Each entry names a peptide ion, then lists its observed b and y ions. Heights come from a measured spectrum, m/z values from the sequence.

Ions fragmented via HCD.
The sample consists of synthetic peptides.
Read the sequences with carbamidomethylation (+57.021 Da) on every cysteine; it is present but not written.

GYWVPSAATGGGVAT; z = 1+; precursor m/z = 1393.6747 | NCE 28
221.092	4	b2
407.171	190	b3
461.235	12	y6
506.240	86	b4
562.283	53	y7
603.293	24	b5
633.320	49	y8
690.325	5	b6
704.357	30	y9
761.362	62	b7
791.389	4	y10
832.399	100	b8
888.442	999	y11
933.446	81	b9
987.511	93	y12
990.468	30	b10
1047.489	35	b11
1104.511	55	b12
1173.590	30	y13
1203.579	136	b13
1274.616	100	b14

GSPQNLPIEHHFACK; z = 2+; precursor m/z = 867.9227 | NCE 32
147.113	53	y1
307.143	110	y2
378.181	142	y3
484.215	83	b5
525.249	122	y4
569.777	59	y9(2+)
597.299	104	b6
662.308	148	y5
795.896	350	y13(2+)
799.367	169	y6
928.409	75	y7
1041.493	57	y8
1138.546	999	y9
1251.630	85	y10
1365.673	119	y11

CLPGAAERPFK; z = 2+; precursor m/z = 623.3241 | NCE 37
147.113	135	y1
274.122	77	b2
391.234	21	y3
409.730	15	y7(2+)
438.240	20	y8(2+)
486.767	396	y9(2+)
547.335	47	y4
676.378	52	y5
747.415	145	y6
818.452	123	y7
875.473	367	y8
972.526	999	y9

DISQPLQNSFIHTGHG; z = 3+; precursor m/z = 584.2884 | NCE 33
186.087	401	y4(2+)
213.098	180	y2
229.118	599	b2
254.617	28	y5(2+)
270.120	121	y3
316.150	102	b3
371.167	202	y4
428.209	28	y8(2+)
485.230	28	y9(2+)
508.226	313	y5
549.260	171	y10(2+)
605.802	127	y11(2+)
621.310	133	y6
654.328	999	y12(2+)
761.873	46	y14(2+)
768.379	88	y7
855.411	118	y8
969.454	183	y9
983.479	29	b9
1097.512	97	y10
1210.596	33	y11
1307.649	62	y12

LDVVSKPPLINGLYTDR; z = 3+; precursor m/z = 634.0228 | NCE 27
175.119	52	y1
229.118	426	b2
290.146	13	y2
328.187	342	b3
334.174	9	y5(2+)
391.194	99	y3
418.747	36	b8(2+)
419.706	22	y7(2+)
427.255	80	b4
475.289	13	b9(2+)
476.248	13	y8(2+)
514.287	36	b5
531.832	12	b10(2+)
554.257	336	y4
581.317	25	y10(2+)
617.364	32	b12(2+)
629.843	999	y11(2+)
642.382	27	b6
667.341	64	y5
693.891	140	y12(2+)
724.362	224	y6
737.407	453	y13(2+)
739.435	14	b7
786.941	518	y14(2+)
836.475	415	y15(2+)
836.488	415	b8
838.405	330	y7
893.989	198	y16(2+)
949.572	165	b9
951.489	70	y8
1062.656	40	b10
1064.573	18	y9
1161.626	66	y10
1233.720	16	b12
1258.679	328	y11

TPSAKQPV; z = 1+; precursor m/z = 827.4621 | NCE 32
118.086	21	y1
199.108	69	b2
286.140	65	b3
343.198	32	y3
357.177	201	b4
471.293	47	y4
485.272	419	b5
613.330	999	b6
710.383	41	b7

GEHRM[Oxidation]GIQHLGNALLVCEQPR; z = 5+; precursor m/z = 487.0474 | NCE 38
136.589	21	y2(2+)
175.119	366	y1
187.071	44	b2
272.172	544	y2
314.137	19	b5(2+)
324.130	22	b3
345.155	100	y5(2+)
354.835	32	b9(3+)
392.529	18	b10(3+)
399.190	17	b7(2+)
400.230	357	y3
411.537	104	b11(3+)
449.551	488	b12(3+)
463.219	103	b8(2+)
473.230	193	b13(3+)
480.231	39	b4
529.273	561	y4
531.749	431	b9(2+)
588.291	214	b10(2+)
602.321	39	y16(3+)
616.801	180	b11(2+)
673.823	953	b12(2+)
689.304	999	y5
709.341	928	b13(2+)
765.883	201	b14(2+)
788.372	214	y6
797.372	63	b7
822.425	32	b15(2+)
901.456	29	y7
925.431	116	b8
1062.490	25	b9

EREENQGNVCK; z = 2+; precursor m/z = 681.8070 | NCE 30
147.113	248	y1
307.143	999	y2
406.212	100	y3
528.739	130	b9(2+)
544.236	101	b4
577.276	109	y5
617.286	587	y10(2+)
957.402	488	b8
1056.470	576	b9
1216.501	259	b10